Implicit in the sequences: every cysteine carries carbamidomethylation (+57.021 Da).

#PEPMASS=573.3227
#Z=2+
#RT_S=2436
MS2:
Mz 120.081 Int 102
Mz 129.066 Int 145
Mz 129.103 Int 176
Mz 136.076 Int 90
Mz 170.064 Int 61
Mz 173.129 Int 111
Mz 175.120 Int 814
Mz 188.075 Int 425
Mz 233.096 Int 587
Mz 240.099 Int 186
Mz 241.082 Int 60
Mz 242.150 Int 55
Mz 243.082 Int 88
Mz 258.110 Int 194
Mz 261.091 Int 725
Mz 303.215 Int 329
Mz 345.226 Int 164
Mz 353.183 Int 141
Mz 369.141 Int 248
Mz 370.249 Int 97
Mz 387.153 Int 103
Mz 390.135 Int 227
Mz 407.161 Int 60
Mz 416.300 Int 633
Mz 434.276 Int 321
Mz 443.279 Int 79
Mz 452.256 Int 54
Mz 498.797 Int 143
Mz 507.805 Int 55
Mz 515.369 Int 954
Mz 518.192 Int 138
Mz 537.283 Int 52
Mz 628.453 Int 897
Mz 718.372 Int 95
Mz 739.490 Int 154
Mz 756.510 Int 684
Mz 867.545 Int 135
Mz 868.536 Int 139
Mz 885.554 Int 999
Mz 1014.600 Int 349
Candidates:
* MEEQLVLKR | 99%
PTMs: none | Calculated monoisotopic mass: 1144.6274 Da | Mass error: +3.0 ppm | Matched intensity: 84% | Bonds covered: 8 of 8 | Protein's organism: Homo sapiens | Measured neutral mass: 1144.631 Da
Fragment assignments: 175.120 -> y1, 233.096 -> a2, 240.099 -> EQ-H2O internal, 242.150 -> QL internal, 243.082 -> b2-H2O, 258.110 -> EQ internal, 261.091 -> b2, 303.215 -> y2, 369.141 -> EEQ-H2O internal, 370.249 -> y6-NH3 2+, 387.153 -> EEQ internal, 390.135 -> b3, 416.300 -> y3, 434.276 -> y7-H2O 2+, 443.279 -> y7 2+, 498.797 -> y8-H2O 2+, 507.805 -> y8 2+, 515.369 -> y4, 518.192 -> b4, 628.453 -> y5, 739.490 -> y6-NH3, 756.510 -> y6, 867.545 -> y7-H2O, 868.536 -> y7-NH3, 885.554 -> y7, 1014.600 -> y8

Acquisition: The sample analysed here came from Homo sapiens. Fragmentation type: HCD.